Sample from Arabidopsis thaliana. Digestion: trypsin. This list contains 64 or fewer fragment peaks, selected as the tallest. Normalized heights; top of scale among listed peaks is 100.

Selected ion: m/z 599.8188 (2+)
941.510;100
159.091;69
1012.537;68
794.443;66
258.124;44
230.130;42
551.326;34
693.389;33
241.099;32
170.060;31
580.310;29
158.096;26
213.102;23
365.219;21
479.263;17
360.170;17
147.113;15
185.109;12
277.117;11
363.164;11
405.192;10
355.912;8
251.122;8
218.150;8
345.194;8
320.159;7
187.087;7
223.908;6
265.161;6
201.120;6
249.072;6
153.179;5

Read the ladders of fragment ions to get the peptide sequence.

From precursor m/z 599.8188 and charge 2+, the neutral mass comes to 1197.623 Da.

Beginning at water plus a proton (19.018), read the y ions from the C-terminus:
y1 147.113: +128.095 = K
y2 218.150: +71.037 = A
y3 365.219: +147.069 = F
y4 479.263: +114.044 = N
y5 580.310: +101.047 = T
y6 693.389: +113.079 = L/I
y7 794.443: +101.054 = T
y8 941.510: +147.067 = F
Last y ion to whole peptide (MH+): 257.12 = maybe A + W, or E + K, or E + Q; order not shown

Start at 1.007 (a proton) and follow the b series from the N-terminus:
b2 258.124: +257.117 = maybe A + W, or E + Q; order not shown
b3 405.192: +147.068 = F

Partial sequence: [gap 257.117]FTLTNFAK. Read L as L or I.

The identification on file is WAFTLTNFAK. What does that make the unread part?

257.117 Da is WA, whose residues add up to 257.116.
Whole peptide: calculated 1197.618 Da, measured 1197.623.

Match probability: 99%
Peak labels:
  941.510 y_8
  159.091 imm W
  794.443 y_7
  258.124 b_2
  230.130 a_2
  693.389 y_6
  580.310 y_5
  365.219 y_3
  479.263 y_4
  147.113 y_1
  363.164 int(TNF)
  405.192 b_3
  218.150 y_2
  320.159 int(AFT)